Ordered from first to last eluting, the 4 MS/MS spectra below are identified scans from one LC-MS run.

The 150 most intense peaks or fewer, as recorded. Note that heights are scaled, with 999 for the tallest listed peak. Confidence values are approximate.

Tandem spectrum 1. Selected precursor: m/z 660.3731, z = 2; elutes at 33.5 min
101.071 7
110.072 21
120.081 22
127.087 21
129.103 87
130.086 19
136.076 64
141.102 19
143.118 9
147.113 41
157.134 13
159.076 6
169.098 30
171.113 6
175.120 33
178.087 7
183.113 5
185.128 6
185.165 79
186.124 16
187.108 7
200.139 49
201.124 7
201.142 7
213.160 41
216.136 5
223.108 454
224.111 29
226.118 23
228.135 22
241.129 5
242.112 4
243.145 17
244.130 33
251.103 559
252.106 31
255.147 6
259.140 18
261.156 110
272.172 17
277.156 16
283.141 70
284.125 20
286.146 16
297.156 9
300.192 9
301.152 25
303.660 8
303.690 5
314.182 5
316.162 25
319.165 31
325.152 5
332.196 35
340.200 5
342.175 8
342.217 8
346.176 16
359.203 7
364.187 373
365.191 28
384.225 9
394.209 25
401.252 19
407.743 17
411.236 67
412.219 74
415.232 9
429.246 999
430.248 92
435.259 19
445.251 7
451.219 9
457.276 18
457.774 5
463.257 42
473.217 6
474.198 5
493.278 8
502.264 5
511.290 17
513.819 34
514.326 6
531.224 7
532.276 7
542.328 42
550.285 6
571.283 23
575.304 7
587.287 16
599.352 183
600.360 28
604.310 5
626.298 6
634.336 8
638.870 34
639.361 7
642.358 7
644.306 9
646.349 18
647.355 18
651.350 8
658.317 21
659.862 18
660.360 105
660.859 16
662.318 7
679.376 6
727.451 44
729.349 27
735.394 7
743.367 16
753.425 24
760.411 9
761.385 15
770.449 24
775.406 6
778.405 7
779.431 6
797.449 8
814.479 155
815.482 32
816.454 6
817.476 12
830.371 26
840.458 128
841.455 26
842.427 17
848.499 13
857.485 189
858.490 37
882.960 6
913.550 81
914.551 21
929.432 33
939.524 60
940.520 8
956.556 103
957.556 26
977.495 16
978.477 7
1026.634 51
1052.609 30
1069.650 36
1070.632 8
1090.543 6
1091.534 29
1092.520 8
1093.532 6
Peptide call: SYLVSK[+43.0058]GIPANK (strong)
Precursor mass error: +5.4 ppm; Bond coverage: 10 of 11; Stretches of unproven order: S1-Y2
Assigned peaks: 129.103: y1-H2O, 130.086: y1-NH3, 136.076: immonium Y, 141.102: int PA-CO, 143.118: int GI-CO, 147.113: y1, 169.098: int PA, 171.113: int GI, 185.165: int LV-CO, 187.108: int VS, 213.160: int LV, 223.108: a2, 224.111: a2 iso1, 241.129: int SK[+43.0058]-H2O, 243.145: y2-H2O, 244.130: y2-NH3, 251.103: b2, 252.106: b2 iso1, 259.140: int SK[+43.0058], 261.156: y2, 277.156: int YL, 283.141: int PAN, 300.192: int LVS, 314.182: y3-H2O, 316.162: int SK[+43.0058]G, 332.196: y3, 346.176: b3-H2O, 364.187: b3, 365.191: b3 iso1, 411.236: y4-H2O, 412.219: y4-NH3, 415.232: int VSK[+43.0058]G, 429.246: y4, 430.248: y4 iso1, 435.259: a4, 445.251: b4-H2O, 463.257: b4, 532.276: b5-H2O, 542.328: y5, 550.285: b5, 599.352: y6, 600.360: y6 iso1, 753.425: y7-NH3, 761.385: b7-NH3, 770.449: y7, 778.405: b7, 840.458: y8-NH3, 841.455: y8-NH3 iso1, 857.485: y8, 858.490: y8 iso1, 939.524: y9-NH3, 940.520: y9-NH3 iso1, 956.556: y9, 957.556: y9 iso1, 1052.609: y10-NH3, 1069.650: y10

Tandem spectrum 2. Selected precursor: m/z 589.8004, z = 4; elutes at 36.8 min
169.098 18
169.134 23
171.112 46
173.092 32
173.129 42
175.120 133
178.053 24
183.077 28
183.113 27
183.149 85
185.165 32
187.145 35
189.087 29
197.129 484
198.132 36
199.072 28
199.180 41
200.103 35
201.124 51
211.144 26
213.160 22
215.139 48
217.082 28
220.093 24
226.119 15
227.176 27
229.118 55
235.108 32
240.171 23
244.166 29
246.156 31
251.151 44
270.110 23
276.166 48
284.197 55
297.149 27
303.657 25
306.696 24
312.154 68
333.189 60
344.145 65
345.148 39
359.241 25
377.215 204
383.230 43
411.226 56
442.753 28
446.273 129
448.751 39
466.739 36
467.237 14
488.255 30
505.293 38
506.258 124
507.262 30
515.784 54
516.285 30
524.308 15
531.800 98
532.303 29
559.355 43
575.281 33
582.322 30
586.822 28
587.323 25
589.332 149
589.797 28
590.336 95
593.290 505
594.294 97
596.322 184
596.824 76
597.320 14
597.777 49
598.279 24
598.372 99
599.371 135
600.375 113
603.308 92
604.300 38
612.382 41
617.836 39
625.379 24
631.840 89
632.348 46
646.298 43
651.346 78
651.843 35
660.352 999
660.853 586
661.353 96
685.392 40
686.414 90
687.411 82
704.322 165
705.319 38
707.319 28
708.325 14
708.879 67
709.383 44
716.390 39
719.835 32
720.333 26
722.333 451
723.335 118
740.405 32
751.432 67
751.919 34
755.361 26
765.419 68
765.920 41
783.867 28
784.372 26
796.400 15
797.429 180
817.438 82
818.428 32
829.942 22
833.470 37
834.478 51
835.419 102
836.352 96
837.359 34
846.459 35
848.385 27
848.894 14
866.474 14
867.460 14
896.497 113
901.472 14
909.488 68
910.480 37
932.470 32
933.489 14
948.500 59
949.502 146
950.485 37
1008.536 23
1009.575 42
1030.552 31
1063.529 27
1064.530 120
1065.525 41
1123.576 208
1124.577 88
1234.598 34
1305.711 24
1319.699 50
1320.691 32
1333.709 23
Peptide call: LHDGQEAGRTEPFAGETLLSAR selected as M+1 (strong)
Bond coverage: 12 of 21; Stretches of unproven order: L1-H2, D3-E11
Assigned peaks: 175.120: y1, 246.156: y2, 251.151: b2, 333.189: y3, 446.273: y4, 559.355: y5, 597.777: b11 2+, 598.279: b11 2+ iso1, 646.298: b12 2+, 719.835: b13 2+, 720.333: b13 2+ iso1, 755.361: b14 2+, 765.419: y14-H2O 2+, 765.920: y14-H2O 2+ iso1, 783.867: b15 2+, 784.372: b15 2+ iso1, 829.942: y16-NH3 2+, 846.459: y8, 848.385: b16 2+, 848.894: b16 2+ iso1

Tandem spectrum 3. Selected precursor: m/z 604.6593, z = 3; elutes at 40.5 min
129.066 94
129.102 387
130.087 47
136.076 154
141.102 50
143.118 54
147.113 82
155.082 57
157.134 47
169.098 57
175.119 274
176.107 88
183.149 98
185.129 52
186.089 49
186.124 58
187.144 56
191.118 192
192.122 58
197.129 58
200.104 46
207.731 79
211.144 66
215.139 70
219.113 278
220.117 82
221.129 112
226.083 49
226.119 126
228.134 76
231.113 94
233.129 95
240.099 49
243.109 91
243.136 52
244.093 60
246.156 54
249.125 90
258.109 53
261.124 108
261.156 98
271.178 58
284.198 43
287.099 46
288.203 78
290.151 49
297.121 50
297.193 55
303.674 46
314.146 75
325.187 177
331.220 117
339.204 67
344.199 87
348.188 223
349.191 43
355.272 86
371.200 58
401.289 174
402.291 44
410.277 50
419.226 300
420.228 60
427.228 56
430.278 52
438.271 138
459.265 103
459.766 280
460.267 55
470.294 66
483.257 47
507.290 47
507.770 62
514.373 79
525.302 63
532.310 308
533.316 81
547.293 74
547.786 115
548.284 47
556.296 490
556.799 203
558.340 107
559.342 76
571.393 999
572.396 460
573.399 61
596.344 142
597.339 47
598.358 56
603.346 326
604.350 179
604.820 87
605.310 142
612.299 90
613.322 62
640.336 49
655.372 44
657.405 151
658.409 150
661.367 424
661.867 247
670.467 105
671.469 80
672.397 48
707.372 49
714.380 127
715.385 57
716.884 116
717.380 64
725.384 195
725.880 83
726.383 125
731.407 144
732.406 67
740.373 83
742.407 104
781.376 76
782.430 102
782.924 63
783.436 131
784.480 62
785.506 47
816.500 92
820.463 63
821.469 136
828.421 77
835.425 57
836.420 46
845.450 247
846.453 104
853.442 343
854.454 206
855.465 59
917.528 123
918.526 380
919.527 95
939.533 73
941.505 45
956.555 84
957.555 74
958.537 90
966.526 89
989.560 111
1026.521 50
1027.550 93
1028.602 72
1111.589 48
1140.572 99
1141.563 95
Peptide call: LPGAVSAEQLNQALASNK selected as M+1 (very strong)
Bond coverage: 14 of 17; Stretches of unproven order: L1-P2, G3-A4, Q12-A13
Assigned peaks: 129.102: y1-H2O, 130.087: y1-NH3, 147.113: y1, 183.149: a2, 211.144: b2, 226.119: int PGA, 228.134: int GAV, 261.156: y2, 314.146: int NQA, 325.187: int PGAV, 339.204: b4, 348.188: y3, 349.191: y3 iso1, 410.277: a5, 419.226: y4, 420.228: y4 iso1, 427.228: int LNQA, 438.271: b5, 483.257: int PGAVSA, 507.290: b6-H2O, 525.302: b6, 532.310: y5, 533.316: y5 iso1, 596.344: b7, 707.372: b8-H2O, 714.380: y7-NH3, 715.385: y7-NH3 iso1, 725.384: b8, 726.383: b8 iso1, 731.407: y7, 732.406: y7 iso1, 828.421: y8-NH3, 835.425: b9-H2O, 845.450: y8, 846.453: y8 iso1, 853.442: b9, 941.505: y9-NH3, 958.537: y9, 966.526: b10

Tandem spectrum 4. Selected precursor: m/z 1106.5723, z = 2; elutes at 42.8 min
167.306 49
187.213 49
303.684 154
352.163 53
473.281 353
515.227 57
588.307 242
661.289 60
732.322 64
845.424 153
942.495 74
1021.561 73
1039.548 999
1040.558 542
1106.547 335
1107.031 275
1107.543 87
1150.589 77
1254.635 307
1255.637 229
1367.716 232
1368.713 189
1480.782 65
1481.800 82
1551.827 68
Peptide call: GGGPTYQAILSQPPGTVN[+0.9840]GQIR (strong)
Precursor mass error: +0.7 ppm; Bond coverage: 8 of 21; Stretches of unproven order: G1-Q7, S11-Q12, P14-V17, G19-R22
Assigned peaks: 352.163: b5-H2O, 473.281: y4, 515.227: b6-H2O, 588.307: y5, 661.289: b7, 732.322: b8, 942.495: y9, 1039.548: y10, 1040.558: y10 iso1, 1150.589: y11-NH3, 1254.635: y12, 1255.637: y12 iso1, 1367.716: y13, 1368.713: y13 iso1, 1551.827: y15

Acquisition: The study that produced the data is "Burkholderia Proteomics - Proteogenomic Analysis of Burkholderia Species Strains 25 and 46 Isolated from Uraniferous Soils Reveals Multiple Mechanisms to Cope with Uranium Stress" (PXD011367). organism=Burkholderia sp. H5.7(2011). The sample: strain: SRS-46; genome: SAMN08567954; material: cells; treatment: uranyl nitrate; dose: 1000 µM uranium; time: 1 day; medium: 4 M medium with 0.04% yeast extract. Protein digestion was performed with trypsin. Instrument of acquisition: Q Exactive.